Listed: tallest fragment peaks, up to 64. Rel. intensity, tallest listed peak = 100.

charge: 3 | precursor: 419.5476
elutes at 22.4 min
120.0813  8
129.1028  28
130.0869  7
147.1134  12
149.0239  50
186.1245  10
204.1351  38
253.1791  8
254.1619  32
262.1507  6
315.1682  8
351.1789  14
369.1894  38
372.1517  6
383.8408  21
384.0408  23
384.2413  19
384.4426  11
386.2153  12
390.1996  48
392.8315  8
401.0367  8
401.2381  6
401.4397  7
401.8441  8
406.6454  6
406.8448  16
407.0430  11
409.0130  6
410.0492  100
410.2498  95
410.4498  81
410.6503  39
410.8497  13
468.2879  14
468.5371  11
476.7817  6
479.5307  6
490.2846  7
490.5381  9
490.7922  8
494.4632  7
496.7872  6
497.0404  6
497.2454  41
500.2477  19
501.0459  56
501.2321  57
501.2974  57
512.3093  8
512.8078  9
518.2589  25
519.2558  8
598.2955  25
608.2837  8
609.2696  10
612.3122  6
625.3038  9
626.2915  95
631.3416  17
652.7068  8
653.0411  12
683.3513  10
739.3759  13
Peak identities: b5 626.29 | y5-NH3 501.23 | y4 390.20 | b4 497.25 | y2 204.14 | b3 369.19 | b2 254.16 | y1-H2O 129.10 | y5 518.26 | a5 598.30 | y5-H2O 500.25 | y6 631.34 | b3-H2O 351.18 | b6 739.38 | y1 147.11 | b5-NH3 609.27 | y2-H2O 186.12 | y3-H2O 315.17 | b5-H2O 608.28 | y1-NH3 130.09 | internal QGEG 372.15
Match: RPDQQ(+0.98)LQGEGK, very likely
Chemical formula: C51H85N17O20 | Intensity explained: 40% | Cleavages seen: 8 of 10 | Protein match: SERPINE1 mRNA-binding protein 1 (SERBP1, Q8NC51) | Measured neutral mass: 1255.621 Da

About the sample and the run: The sample was taken from Homo sapiens. Cleaved with trypsin. Ion dissociation was performed by HCD.